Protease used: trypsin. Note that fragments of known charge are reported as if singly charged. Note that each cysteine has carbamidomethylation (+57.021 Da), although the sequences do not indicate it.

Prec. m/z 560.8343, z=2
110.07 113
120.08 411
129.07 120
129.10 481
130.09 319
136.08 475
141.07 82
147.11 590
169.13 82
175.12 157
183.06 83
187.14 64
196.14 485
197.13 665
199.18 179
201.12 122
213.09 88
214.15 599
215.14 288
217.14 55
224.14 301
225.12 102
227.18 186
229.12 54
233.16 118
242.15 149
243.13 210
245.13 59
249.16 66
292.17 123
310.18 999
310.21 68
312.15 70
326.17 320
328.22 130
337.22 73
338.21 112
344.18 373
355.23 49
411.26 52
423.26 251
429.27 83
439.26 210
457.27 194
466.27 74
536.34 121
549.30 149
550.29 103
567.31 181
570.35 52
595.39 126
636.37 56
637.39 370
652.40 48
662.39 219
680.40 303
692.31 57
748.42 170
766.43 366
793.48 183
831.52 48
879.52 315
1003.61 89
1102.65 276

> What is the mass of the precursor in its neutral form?
The expression (m/z − 1.00728) × 2 evaluates to 1119.654 Da.

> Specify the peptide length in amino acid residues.
It contains 9 residues.

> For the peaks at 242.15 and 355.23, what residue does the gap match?
A difference of 113.08 is observed; it matches leucine or isoleucine (L/I), residue mass 113.08.

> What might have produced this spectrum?
QLLETLIYK
Estimated probability: 99%
Also possible: -

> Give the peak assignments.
{"129.10": "y(1)-H2O", "130.09": "y(1)-NH3", "136.08": "imm(Y)", "147.11": "y(1)", "187.14": "TL-CO internal", "197.13": "TL-H2O internal", "199.18": "LL-CO internal", "214.15": "a(2)", "215.14": "TL internal", "224.14": "b(2)-H2O", "225.12": "b(2)-NH3", "227.18": "LL internal", "242.15": "b(2)", "243.13": "LE internal", "292.17": "y(2)-H2O", "310.18": "y(2)", "310.21": "TLI-H2O internal", "326.17": "LET-H2O internal", "328.22": "TLI internal", "337.22": "b(3)-H2O", "338.21": "b(3)-NH3", "344.18": "LET internal", "355.23": "b(3)", "423.26": "y(3)", "457.27": "LLET internal", "466.27": "b(4)-H2O", "536.34": "y(4)", "567.31": "b(5)-H2O", "637.39": "y(5)", "680.40": "b(6)-H2O", "748.42": "y(6)-H2O", "766.43": "y(6)", "793.48": "b(7)-H2O", "879.52": "y(7)"}

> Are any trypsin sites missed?
No site was missed.

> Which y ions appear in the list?
y1, y2, y3, y4, y5, y6 and y7.

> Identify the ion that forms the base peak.
At m/z 310.18: y(2), corresponding to the last 2 residues (YK), charge 1+.